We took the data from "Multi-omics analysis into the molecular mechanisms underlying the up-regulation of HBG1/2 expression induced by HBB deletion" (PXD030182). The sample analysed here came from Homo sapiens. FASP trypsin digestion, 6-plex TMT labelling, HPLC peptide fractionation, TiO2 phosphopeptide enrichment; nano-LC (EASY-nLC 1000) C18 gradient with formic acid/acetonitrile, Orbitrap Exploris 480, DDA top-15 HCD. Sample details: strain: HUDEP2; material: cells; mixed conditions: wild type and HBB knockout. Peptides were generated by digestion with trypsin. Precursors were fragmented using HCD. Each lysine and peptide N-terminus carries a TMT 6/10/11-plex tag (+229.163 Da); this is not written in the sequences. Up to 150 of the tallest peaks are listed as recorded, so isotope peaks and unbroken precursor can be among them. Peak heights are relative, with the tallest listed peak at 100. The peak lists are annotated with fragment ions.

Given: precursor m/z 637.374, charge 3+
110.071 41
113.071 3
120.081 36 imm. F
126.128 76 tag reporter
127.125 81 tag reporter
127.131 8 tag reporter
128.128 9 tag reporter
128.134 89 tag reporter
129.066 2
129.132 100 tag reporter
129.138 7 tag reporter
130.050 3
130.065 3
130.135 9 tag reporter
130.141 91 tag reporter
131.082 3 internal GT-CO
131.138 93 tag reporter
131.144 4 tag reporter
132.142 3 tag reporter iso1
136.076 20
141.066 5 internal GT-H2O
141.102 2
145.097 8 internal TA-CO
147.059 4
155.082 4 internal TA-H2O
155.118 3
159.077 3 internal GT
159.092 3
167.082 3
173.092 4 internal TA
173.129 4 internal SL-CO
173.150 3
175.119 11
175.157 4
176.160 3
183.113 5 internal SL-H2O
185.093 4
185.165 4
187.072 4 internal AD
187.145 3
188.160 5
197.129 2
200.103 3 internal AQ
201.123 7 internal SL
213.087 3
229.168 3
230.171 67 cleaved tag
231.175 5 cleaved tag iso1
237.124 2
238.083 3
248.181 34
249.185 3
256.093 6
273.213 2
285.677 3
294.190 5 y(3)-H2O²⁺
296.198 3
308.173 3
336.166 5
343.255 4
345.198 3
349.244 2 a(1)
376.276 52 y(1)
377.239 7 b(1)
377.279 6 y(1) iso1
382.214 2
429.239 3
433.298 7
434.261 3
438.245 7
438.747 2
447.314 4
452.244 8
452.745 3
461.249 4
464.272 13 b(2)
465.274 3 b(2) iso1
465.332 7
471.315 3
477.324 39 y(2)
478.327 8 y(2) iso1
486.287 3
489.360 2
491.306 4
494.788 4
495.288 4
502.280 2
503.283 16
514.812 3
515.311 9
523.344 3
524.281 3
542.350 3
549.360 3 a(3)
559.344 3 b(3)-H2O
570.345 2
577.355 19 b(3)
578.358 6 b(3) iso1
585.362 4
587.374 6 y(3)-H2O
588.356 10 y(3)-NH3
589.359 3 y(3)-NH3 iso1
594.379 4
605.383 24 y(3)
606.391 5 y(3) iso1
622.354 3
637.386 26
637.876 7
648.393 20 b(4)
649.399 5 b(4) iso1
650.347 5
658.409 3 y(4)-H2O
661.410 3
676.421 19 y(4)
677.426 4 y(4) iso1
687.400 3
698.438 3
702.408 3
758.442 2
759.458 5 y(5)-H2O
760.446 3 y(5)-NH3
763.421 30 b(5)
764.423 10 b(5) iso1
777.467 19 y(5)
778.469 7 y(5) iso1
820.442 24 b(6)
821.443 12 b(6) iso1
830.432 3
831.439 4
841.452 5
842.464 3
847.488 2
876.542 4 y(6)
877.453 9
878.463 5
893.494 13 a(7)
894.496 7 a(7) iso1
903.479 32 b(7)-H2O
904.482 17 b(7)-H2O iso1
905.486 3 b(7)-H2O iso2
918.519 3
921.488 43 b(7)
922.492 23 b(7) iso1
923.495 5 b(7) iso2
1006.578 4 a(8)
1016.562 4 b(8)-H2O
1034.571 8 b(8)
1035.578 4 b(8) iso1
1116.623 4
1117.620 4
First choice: FSLADGTIVTAQTK
Confidence: 0.99
Mods: only the fixed ones
Molecular formula: C80[13C]8H146N18[15N]2O26
Backbone bonds with an ion: 13 of 13
From protein: Nuclear receptor coactivator 3 (NCOA3, Q9Y6Q9)
Organism: Homo sapiens